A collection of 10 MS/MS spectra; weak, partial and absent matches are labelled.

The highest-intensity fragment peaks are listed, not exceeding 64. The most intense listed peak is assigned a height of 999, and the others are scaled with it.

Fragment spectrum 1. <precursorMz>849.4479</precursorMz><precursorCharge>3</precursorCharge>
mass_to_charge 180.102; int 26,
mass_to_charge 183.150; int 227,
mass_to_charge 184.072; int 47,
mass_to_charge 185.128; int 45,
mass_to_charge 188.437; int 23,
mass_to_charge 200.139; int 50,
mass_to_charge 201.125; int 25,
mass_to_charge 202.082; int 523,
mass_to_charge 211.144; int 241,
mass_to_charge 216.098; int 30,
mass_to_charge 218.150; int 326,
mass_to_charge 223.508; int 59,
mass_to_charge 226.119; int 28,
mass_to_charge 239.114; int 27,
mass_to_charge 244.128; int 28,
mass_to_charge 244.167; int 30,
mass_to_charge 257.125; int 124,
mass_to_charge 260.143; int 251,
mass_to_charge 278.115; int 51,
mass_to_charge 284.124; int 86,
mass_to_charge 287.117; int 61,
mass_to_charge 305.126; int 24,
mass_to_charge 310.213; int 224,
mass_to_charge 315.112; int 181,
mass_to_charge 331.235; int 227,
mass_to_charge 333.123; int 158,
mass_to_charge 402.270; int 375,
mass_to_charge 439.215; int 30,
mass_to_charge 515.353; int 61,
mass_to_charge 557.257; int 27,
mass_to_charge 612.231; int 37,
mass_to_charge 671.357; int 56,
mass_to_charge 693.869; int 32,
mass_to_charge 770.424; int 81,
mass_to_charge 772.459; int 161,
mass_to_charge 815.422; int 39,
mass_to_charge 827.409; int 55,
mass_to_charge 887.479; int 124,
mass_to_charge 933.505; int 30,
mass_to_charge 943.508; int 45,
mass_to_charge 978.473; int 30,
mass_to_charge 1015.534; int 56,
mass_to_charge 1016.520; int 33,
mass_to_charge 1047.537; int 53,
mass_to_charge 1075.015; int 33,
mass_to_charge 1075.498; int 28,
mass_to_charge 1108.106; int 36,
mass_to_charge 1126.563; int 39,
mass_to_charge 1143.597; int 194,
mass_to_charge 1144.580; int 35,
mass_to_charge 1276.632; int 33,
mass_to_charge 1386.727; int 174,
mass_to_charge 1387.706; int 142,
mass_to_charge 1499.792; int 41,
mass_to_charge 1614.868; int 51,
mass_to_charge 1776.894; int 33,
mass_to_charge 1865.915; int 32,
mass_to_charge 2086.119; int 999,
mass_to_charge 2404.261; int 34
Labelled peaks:
y18 2086.119
b2 202.082
y4 402.270
y2 218.150
int(MK) 260.143
int(PI) 211.144
int(PI-CO) 183.150
y3 331.235
int(PIV) 310.213
y10 1143.597
b3-H2O 315.112
y12 1386.727
y7 772.459
b3 333.123
int(QQ) 257.125
y8 887.479
b7 770.424
y5 515.353
b6 671.357
y9 1015.534
b9 1047.537
int(YN) 278.115
y2-H2O 200.139
b2-H2O 184.072
int(IA) 185.128
y13 1499.792
y10-NH3 1126.563
y15 1776.894
y12^2 693.869
int(DK) 244.128
y2-NH3 201.125
a3 305.126
Peptide: [+43.0058]-GTMKPIVYNIDKQQDQEIALAK (confidence 90%)
Modified residues: carbamylation on the N-terminus; Precursor mass error: +0.3 ppm; Matched intensity: 82%; Cleavages seen: 15 of 21; From protein: Adenosylhomocysteinase (ahcY1, A0A060HIF9)

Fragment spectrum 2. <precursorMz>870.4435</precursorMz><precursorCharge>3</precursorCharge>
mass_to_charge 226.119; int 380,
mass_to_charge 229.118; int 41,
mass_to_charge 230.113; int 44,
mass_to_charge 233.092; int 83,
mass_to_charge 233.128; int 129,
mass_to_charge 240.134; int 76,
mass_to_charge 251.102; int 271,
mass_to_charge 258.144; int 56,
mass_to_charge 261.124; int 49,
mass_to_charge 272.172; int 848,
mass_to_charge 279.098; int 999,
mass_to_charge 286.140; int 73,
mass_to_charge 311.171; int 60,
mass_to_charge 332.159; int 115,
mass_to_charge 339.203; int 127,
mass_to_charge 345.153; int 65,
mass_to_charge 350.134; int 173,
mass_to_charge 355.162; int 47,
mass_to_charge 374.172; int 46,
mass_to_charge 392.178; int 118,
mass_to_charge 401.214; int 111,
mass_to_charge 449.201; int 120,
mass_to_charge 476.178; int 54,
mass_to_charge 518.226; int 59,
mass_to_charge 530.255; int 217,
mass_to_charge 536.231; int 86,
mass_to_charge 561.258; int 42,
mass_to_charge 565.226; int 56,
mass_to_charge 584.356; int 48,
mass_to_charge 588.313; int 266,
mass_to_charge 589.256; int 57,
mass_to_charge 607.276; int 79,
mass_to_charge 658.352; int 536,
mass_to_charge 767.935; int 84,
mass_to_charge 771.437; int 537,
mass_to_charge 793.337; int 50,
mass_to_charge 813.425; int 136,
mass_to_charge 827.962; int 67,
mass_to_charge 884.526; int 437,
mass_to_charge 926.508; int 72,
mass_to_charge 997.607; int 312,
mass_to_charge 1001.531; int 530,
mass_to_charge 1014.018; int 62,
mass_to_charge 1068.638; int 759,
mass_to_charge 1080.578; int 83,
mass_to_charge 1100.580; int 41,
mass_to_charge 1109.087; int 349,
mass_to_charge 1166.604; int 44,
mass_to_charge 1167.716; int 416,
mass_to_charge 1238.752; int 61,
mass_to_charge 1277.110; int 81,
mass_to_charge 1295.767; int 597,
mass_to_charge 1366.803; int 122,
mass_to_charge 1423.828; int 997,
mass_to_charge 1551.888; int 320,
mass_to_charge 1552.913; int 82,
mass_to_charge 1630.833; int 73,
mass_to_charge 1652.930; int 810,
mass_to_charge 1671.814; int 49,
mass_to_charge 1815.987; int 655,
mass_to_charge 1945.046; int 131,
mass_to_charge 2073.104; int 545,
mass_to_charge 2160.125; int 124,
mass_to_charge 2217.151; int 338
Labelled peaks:
b2 279.098
y14 1423.828
y2 272.172
y16 1652.930
y9 1068.638
y17 1815.987
y12 1295.767
y20 2073.104
y6 771.437
y5 658.352
y19^2 1001.531
y7 884.526
y10 1167.716
y22^2 1109.087
y22 2217.151
y15 1551.888
y8 997.607
a2 251.102
y4 530.255
int(GEY) 350.134
y18 1945.046
y21 2160.125
y13 1366.803
b4 449.201
b3 392.178
y3 401.214
b5 536.231
y15-NH3^2 767.935
y21^2 1080.578
b6 607.276
int(KE-H2O) 240.134
int(DLG) 286.140
y11 1238.752
b5-H2O 518.226
b6-H2O 589.256
int(KE) 258.144
b8 793.337
y10^2 584.356
b3-H2O 374.172
int(TQ) 230.113
int(DL) 229.118
y22-NH3^2 1100.580
Peptide: YDLGSAGEYTQGAGAVALLIKEEPR picked at isotope +1 (confidence 99%)
Modified residues: none; Matched intensity: 85%; Cleavages seen: 22 of 24; From protein: Putative hydroxymethylglutaryl-CoA synthase (hcs, A0A060HLX3)

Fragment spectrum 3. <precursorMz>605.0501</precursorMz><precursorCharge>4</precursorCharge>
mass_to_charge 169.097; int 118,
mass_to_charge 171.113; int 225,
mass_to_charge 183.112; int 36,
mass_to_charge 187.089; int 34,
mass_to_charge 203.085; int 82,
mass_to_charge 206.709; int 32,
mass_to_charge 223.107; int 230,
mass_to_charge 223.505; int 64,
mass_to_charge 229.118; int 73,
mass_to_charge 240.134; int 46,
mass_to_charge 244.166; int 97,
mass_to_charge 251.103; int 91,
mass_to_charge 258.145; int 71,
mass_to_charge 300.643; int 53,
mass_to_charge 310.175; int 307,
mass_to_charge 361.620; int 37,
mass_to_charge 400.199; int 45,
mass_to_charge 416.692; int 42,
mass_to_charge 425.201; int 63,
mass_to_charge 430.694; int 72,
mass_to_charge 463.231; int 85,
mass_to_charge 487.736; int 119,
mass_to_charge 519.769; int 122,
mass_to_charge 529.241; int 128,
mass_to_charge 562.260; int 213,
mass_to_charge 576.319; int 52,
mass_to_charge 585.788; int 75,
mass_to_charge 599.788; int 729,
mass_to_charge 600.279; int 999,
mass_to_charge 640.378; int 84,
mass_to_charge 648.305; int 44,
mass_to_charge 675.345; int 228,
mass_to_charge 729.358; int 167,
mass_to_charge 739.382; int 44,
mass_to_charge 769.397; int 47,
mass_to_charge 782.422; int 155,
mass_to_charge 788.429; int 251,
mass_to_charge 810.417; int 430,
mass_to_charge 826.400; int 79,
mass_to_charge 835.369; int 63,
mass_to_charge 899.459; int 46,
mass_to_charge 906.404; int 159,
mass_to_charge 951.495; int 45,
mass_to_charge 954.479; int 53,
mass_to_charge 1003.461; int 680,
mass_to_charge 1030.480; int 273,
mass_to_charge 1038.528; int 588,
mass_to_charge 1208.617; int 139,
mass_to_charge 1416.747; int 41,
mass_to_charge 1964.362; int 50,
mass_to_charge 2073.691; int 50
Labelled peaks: none made
Peptide: no reliable match

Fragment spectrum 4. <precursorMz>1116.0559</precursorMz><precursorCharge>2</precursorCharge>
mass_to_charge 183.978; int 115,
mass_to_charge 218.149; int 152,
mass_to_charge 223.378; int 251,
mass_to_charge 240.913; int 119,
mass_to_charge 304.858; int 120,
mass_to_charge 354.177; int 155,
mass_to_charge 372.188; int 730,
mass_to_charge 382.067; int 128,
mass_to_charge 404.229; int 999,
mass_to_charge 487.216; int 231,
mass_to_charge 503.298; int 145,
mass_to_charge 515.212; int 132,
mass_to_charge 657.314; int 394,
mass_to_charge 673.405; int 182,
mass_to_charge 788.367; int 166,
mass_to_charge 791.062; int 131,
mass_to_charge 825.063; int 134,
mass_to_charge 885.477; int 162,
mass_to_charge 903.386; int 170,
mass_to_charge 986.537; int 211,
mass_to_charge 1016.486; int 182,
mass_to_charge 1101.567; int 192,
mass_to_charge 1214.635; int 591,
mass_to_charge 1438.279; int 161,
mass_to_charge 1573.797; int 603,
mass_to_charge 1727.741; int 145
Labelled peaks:
y3 404.229
b4 372.188
y14 1573.797
y11 1214.635
b7 657.314
b5 487.216
y9 986.537
y10 1101.567
y6 673.405
b10 1016.486
b9 903.386
b8 788.367
y8 885.477
b4-H2O 354.177
y2 218.149
y4 503.298
Peptide: AGKDDGIMDILDTPDVAVWAK picked at isotope +1 (confidence 99%)
Modified residues: none; Matched intensity: 79%; Cleavages seen: 13 of 20; From protein: Uncharacterized protein (NVIE_024620, A0A060HNI9)

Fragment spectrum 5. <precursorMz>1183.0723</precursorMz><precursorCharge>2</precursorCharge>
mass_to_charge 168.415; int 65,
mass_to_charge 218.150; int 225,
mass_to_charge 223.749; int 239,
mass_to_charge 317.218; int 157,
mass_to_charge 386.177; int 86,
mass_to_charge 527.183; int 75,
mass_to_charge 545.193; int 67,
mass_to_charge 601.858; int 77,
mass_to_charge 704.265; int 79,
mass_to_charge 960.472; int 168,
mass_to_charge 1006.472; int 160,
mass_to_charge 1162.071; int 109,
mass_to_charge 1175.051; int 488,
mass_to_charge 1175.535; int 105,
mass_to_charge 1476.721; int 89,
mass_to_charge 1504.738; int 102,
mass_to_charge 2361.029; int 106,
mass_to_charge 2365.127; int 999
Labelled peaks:
precursor 2365.127
y2 218.150
y8 960.472
b8 1006.472
y3 317.218
b9-NH3 1175.535
b12 1504.738
b3 386.177
Peptide: [+43.0058]-RADYVTAWWNVVNWDEVAK (confidence 35%)

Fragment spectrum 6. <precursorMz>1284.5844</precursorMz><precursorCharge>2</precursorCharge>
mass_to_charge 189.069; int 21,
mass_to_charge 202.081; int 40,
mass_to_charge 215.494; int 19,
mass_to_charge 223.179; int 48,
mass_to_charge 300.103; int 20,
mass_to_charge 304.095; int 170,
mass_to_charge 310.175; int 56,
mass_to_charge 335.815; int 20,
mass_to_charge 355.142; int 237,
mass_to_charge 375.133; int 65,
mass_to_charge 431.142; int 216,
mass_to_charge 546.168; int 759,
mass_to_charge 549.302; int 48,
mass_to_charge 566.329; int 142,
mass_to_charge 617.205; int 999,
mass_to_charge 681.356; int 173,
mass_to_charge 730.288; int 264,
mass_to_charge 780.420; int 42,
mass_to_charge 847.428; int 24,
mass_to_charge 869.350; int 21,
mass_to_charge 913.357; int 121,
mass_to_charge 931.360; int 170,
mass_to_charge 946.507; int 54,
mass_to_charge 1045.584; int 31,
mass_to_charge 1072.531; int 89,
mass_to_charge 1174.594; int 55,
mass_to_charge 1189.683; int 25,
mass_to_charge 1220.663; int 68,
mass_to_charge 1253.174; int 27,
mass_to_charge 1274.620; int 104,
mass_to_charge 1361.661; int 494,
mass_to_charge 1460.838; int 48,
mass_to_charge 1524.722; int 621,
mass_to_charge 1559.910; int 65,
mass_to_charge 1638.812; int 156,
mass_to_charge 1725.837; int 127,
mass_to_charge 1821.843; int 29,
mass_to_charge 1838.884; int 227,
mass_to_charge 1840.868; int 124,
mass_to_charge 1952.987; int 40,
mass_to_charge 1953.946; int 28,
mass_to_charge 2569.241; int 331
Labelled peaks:
b6 617.205
b5 546.168
y12 1524.722
y11 1361.661
b7 730.288
y15 1838.884
b4 431.142
y5 681.356
b9 931.360
int(GMD) 304.095
y4 566.329
b9-H2O 913.357
y10 1274.620
y8 1072.531
int(GMDA) 375.133
y2 310.175
y4-NH3 549.302
y6 780.420
int(NS) 202.081
y15-NH3 1821.843
int(GM) 189.069
b3 300.103
Peptide: C[+39.9949]VGMDALNSLYSTTYEVDQKYK (confidence 70%)

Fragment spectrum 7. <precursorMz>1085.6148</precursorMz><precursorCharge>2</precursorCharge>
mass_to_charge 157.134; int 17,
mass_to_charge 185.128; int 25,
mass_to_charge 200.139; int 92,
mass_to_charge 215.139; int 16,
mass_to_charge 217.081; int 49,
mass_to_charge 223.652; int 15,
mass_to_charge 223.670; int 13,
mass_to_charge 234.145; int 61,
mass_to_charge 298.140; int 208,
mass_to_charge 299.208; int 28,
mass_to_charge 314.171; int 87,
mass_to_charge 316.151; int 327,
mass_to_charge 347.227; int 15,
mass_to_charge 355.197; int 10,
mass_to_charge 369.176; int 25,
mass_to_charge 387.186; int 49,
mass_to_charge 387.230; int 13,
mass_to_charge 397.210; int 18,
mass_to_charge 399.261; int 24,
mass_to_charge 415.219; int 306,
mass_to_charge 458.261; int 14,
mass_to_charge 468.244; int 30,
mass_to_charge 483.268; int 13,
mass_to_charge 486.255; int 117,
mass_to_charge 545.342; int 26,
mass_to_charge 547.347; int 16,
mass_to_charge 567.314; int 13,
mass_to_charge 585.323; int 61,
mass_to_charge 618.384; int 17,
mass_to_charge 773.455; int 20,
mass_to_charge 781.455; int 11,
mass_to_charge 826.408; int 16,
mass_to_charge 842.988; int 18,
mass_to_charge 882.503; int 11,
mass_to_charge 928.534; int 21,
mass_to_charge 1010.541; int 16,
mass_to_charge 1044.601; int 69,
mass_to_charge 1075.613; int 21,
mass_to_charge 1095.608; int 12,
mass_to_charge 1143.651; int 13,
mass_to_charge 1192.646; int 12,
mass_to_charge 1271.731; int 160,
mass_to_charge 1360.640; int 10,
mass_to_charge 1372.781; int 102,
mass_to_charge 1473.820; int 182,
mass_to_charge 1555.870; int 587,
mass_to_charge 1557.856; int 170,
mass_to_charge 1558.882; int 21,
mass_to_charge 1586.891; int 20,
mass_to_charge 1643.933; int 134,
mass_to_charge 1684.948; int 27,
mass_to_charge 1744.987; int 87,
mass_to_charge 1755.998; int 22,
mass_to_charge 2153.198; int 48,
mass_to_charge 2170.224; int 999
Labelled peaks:
y15 1555.870
b3 316.151
b4 415.219
b3-H2O 298.140
b5 486.255
y2 234.145
b2 217.081
b5-H2O 468.244
int(VAK) 299.208
int(PGDV) 369.176
b4-H2O 397.210
y6 618.384
y5 547.347
y3 347.227
a5 458.261
b11 1095.608
Peptide: DTVVAKPGDVISQQLASLLSK picked at isotope +1 (confidence 98%)
Modified residues: none; Matched intensity: 41%; Cleavages seen: 10 of 20; From protein: Large ribosomal subunit protein uL10 (rpl10p, A0A060HH77)

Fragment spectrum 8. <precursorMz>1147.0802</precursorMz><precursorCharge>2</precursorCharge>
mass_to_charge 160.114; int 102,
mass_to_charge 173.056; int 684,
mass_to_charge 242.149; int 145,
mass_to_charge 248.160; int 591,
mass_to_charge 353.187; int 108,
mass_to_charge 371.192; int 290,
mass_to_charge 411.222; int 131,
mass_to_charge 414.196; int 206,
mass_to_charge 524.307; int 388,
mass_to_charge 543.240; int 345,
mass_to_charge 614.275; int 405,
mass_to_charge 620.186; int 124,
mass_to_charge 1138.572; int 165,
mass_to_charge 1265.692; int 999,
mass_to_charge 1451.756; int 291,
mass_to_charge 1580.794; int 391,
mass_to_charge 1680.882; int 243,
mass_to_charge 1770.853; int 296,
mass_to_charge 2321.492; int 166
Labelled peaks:
y10 1265.692
b1 173.056
y2 248.160
b5 614.275
y12 1580.794
y4 524.307
b4 543.240
y11 1451.756
int(LQE) 371.192
b3 414.196
precursor-NH3^2 1138.572
int(LQ) 242.149
y3 411.222
Peptide: [+43.0058]-ELQEAVEWPLRYPDLYTK (confidence 90%)
Modified residues: carbamylation on the N-terminus; Precursor mass error: +1.4 ppm; Matched intensity: 83%; Cleavages seen: 10 of 17; From protein: AAA family ATPase, CDC48 subfamily protein (cdc48-6, A0A060HU21)

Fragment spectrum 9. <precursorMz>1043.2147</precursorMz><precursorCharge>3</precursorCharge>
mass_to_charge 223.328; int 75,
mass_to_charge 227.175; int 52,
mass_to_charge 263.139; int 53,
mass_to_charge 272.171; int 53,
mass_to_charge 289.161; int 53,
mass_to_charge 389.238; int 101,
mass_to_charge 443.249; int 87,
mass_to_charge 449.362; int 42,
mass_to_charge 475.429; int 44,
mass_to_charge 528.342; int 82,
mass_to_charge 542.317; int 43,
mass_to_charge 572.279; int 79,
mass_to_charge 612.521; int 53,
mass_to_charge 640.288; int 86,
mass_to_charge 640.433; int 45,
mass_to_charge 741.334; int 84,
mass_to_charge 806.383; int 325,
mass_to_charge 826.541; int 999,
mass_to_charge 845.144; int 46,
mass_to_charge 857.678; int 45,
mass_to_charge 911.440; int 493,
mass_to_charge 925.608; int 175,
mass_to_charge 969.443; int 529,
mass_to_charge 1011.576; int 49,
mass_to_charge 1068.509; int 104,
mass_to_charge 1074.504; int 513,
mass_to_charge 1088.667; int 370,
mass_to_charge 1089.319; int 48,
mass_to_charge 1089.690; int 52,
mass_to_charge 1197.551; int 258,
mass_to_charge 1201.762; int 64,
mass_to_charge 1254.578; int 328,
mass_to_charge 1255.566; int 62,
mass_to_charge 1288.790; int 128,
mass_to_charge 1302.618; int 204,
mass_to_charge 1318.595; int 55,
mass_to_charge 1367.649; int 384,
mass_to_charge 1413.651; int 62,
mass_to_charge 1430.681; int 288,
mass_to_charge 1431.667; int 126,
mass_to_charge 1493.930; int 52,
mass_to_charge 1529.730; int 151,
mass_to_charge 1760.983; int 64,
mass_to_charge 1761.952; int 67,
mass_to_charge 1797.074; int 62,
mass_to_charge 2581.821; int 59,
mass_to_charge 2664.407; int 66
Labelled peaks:
y7 826.541
b8 969.443
b12 1367.649
y9 1088.667
b11 1254.578
b7 806.383
b10 1197.551
y8 925.608
y11 1288.790
b9 1068.509
y3 389.238
b5 572.279
y16 1760.983
y10 1201.762
int(YV) 263.139
Peptide: [+43.0058]-RLSGDYAYVEGIGTDAQSLYVPVLKLEK (confidence 25%)

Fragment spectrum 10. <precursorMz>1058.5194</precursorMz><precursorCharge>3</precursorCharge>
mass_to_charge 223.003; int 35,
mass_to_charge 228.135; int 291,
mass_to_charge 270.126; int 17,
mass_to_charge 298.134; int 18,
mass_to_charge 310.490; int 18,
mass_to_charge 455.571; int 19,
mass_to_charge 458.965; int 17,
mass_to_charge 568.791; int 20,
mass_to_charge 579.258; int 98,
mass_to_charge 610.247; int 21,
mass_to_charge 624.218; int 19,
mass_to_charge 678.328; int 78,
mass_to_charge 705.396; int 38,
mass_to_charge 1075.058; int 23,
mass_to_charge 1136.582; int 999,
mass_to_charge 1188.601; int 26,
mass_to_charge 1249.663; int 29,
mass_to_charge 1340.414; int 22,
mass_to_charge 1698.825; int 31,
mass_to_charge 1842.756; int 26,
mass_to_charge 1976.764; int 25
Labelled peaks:
y10 1136.582
b2 228.135
y5 579.258
y6 678.328
int(PTFIVF) 705.396
y11 1249.663
y10^2 568.791
Peptide: LNVDDNQGVAMRYDVYAIPTFIVFMN[-17.0265]GK (confidence 35%)

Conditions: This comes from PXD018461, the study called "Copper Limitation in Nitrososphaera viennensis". The biological source of the sample is Nitrososphaera viennensis EN76. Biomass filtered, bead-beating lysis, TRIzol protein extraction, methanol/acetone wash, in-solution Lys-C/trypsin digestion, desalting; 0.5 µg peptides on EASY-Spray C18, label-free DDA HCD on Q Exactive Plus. Protease: trypsin. MS used: Q Exactive Plus. Fragments with a clear isotope pattern were recalculated as singly charged ions.